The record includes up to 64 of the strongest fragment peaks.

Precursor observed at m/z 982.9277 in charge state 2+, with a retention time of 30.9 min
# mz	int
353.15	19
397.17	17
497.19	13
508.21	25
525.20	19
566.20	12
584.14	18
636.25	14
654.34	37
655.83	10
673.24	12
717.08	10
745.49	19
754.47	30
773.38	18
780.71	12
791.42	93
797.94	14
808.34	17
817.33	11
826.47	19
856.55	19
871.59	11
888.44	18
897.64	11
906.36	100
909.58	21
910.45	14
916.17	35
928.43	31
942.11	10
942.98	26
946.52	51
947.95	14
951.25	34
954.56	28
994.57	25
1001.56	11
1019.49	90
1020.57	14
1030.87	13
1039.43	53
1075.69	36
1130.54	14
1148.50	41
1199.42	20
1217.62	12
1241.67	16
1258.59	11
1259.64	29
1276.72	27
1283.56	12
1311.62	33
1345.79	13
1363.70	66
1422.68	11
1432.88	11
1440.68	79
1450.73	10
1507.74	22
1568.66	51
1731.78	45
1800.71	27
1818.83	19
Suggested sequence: (-17.03)-QTTGSGSSQELDHEQYSK
Match confidence: firm
Close rivals: none
PTMs: cyclisation to pyroglutamate on the N-terminus; Chemical formula: C80H121N23O35; Error: +0.7 ppm; Share of listed intensity explained: 68%; Backbone bonds with an ion: 15 of 17; Neutral mass: 1963.841 Da; Stretches of unproven order: Q1-T3
Annotation:
ion	m/z
b4-H2O	353.15
y3	397.17
b6-H2O	497.19
y4-NH3	508.21
y4	525.20
y5	654.34
y12-H2O++	717.08
y13-H2O++	745.49
y13++	754.47
y6-H2O	773.38
y6	791.42
y14++	797.94
b9	817.33
y15++	826.47
y7-H2O	888.44
y7	906.36
b10-H2O	928.43
b10	946.52
y8-H2O	1001.56
y8	1019.49
y8 isotope	1020.57
y9-H2O	1130.54
y9	1148.50
y10-H2O	1258.59
y10-NH3	1259.64
y10	1276.72
b13	1311.62
y11	1363.70
b14-H2O	1422.68
b14	1440.68
y12	1450.73
y13	1507.74
b15	1568.66
b16	1731.78
b17-H2O	1800.71
b17	1818.83

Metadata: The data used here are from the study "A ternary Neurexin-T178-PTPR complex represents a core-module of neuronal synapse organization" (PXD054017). The study's record names Mus musculus and Rattus norvegicus. Brain or neuron membrane fractions solubilized in CL-91, affinity-purified, run briefly on SDS-PAGE, lanes cut in two sections, in-gel trypsin digest; nanoLC C18, acetic acid/acetonitrile gradient, Orbitrap Elite (CID top10) or Q Exactive HF-X (HCD top25), positive mode. Recorded for this sample: material: brain membrane fraction; treatment: affinity purification with anti-NXPH1; method: Orbitrap Elite, CID top10. The peptides come from proteins digested with trypsin. Precursor fragmentation: CID. Fragment tolerance: 0.5 m/z.